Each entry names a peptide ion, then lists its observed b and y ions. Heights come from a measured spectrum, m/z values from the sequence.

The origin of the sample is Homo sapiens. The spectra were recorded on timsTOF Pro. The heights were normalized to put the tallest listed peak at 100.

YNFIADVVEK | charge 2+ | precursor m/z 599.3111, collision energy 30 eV
276.155 = 7 "y2"
278.114 = 40 "b2"
375.224 = 16 "y3"
425.182 = 31 "b3"
474.292 = 16 "y4"
589.319 = 10 "y5"
660.356 = 100 "y6"
724.330 = 27 "b6"
773.440 = 41 "y7"
920.509 = 21 "y8"
1034.552 = 15 "y9"

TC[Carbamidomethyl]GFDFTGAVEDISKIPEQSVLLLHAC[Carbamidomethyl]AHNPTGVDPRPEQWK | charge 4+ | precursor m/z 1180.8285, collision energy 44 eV
470.754 = 100 "y7++"
687.346 = 29 "y5"
705.362 = 41 "y12++"
728.271 = 56 "b6"
843.447 = 66 "y6"
940.500 = 42 "y7"
957.377 = 33 "b9"
981.966 = 66 "y17++"
1050.495 = 12 "y18++"
1107.037 = 49 "y19++"
1312.664 = 98 "y11"
1413.599 = 36 "b13"
1415.210 = 35 "b26++"
1490.248 = 47 "y26++"
1523.760 = 62 "y13"

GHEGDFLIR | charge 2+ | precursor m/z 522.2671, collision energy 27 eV
288.203 = 81 "y2"
324.130 = 30 "b3"
496.179 = 100 "b5"
548.355 = 57 "y4"
663.382 = 47 "y5"
720.404 = 58 "y6"
756.331 = 59 "b7"
849.446 = 78 "y7"
869.415 = 45 "b8"

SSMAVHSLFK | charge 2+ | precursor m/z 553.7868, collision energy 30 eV
294.181 = 25 "y2"
306.112 = 39 "b3"
377.149 = 32 "b4"
407.265 = 45 "y3"
494.297 = 100 "y4"
613.276 = 18 "b6"
631.356 = 47 "y5"
700.308 = 24 "b7"
730.425 = 20 "y6"
801.462 = 28 "y7"
813.392 = 27 "b8"
932.502 = 21 "y8"
960.461 = 19 "b9"

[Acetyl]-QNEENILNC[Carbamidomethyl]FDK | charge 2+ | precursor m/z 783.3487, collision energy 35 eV
262.140 = 69 "y2"
409.208 = 84 "y3"
569.239 = 100 "y4"
683.282 = 61 "y5"
997.458 = 90 "b8"
1157.489 = 13 "b9"
1304.558 = 87 "b10"
1419.584 = 49 "b11"

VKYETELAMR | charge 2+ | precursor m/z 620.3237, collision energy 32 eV
228.171 = 7 "b2"
306.159 = 9 "y2"
377.197 = 10 "y3"
391.234 = 18 "b3"
490.281 = 19 "y4"
520.277 = 7 "b4"
619.323 = 35 "y5"
621.324 = 16 "b5"
720.371 = 41 "y6"
750.367 = 2 "b6"
849.413 = 45 "y7"
863.451 = 6 "b7"
1012.477 = 100 "y8"
1140.572 = 2 "y9"

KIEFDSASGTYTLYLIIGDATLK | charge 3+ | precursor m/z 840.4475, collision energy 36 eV
260.197 = 58 "y2"
361.245 = 61 "y3"
371.229 = 32 "b3"
396.200 = 29 "b7++"
432.282 = 42 "y4"
472.295 = 48 "y9++"
518.297 = 8 "b4"
547.309 = 42 "y5"
604.330 = 82 "y6"
633.324 = 42 "b5"
650.806 = 39 "b12++"
707.348 = 100 "b13++"
717.414 = 58 "y7"
720.356 = 64 "b6"
788.880 = 47 "b14++"
791.393 = 43 "b7"
830.498 = 65 "y8"
845.422 = 8 "b15++"
878.425 = 20 "b8"
901.964 = 46 "b16++"
943.582 = 33 "y9"
1036.495 = 27 "b10"
1106.646 = 45 "y10"
1199.558 = 29 "b11"
1219.730 = 25 "y11"
1300.606 = 15 "b12"
1413.690 = 30 "b13"
1576.753 = 17 "b14"

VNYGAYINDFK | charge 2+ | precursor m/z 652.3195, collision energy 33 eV
214.119 = 12 "b2"
294.181 = 80 "y2"
409.208 = 72 "y3"
434.203 = 28 "b4"
505.241 = 35 "b5"
523.251 = 85 "y4"
636.335 = 44 "y5"
799.398 = 100 "y6"
870.436 = 37 "y7"
927.457 = 59 "y8"
1090.520 = 88 "y9"
1204.563 = 51 "y10"

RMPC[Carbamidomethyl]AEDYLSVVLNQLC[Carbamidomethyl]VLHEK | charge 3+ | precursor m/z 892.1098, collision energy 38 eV
276.155 = 19 "y2"
288.149 = 41 "b2"
413.214 = 29 "y3"
430.673 = 35 "b7++"
512.205 = 24 "b8++"
513.774 = 36 "y8++"
526.298 = 44 "y4"
568.747 = 58 "b9++"
570.795 = 32 "y9++"
612.263 = 44 "b10++"
616.269 = 8 "b5"
625.367 = 37 "y5"
627.337 = 33 "y10++"
661.797 = 41 "b11++"
676.871 = 24 "y11++"
711.331 = 100 "b12++"
726.406 = 29 "y12++"
745.312 = 34 "b6"
767.873 = 37 "b13++"
769.922 = 48 "y13++"
785.397 = 70 "y6"
860.339 = 35 "b7"
888.924 = 34 "b15++"
898.482 = 58 "y7"
945.466 = 23 "b16++"
1023.402 = 52 "b8"
1025.481 = 29 "b17++"
1026.540 = 24 "y8"
1065.549 = 33 "y18++"
1075.016 = 17 "b18++"
1136.486 = 8 "b9"
1140.583 = 30 "y9"
1200.087 = 17 "b20++"
1253.667 = 51 "y10"
1322.587 = 13 "b11"
1352.735 = 21 "y11"
1421.655 = 14 "b12"
1534.739 = 7 "b13"

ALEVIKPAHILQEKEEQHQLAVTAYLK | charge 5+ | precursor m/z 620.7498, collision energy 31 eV
260.197 = 39 "y2"
314.171 = 29 "b3"
413.239 = 83 "b4"
480.287 = 88 "b9++"
494.297 = 61 "y4"
526.324 = 43 "b5"
572.330 = 62 "y10++"
595.345 = 65 "y5"
694.413 = 43 "y6"
765.451 = 15 "y7"
822.508 = 43 "b8"
850.491 = 100 "b15++"
878.535 = 47 "y8"
893.970 = 83 "y15++"
1006.593 = 49 "y9"
1014.542 = 12 "y17++"
1047.571 = 56 "b18++"
1175.132 = 14 "y20++"
1223.658 = 64 "y21++"
1400.753 = 12 "y12"

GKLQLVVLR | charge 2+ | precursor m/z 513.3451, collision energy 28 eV
186.124 = 32 "b2"
299.208 = 31 "b3"
387.271 = 100 "y3"
427.266 = 29 "b4"
486.340 = 34 "y4"
540.350 = 6 "b5"
599.424 = 75 "y5"
727.482 = 44 "y6"
738.487 = 18 "b7"
840.567 = 45 "y7"

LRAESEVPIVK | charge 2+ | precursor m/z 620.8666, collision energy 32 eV
246.181 = 35 "y2"
456.318 = 48 "y4"
555.386 = 47 "y5"
684.429 = 50 "y6"
686.347 = 85 "b6"
785.415 = 100 "b7"
971.541 = 10 "y9"
995.552 = 64 "b9"
1094.620 = 46 "b10"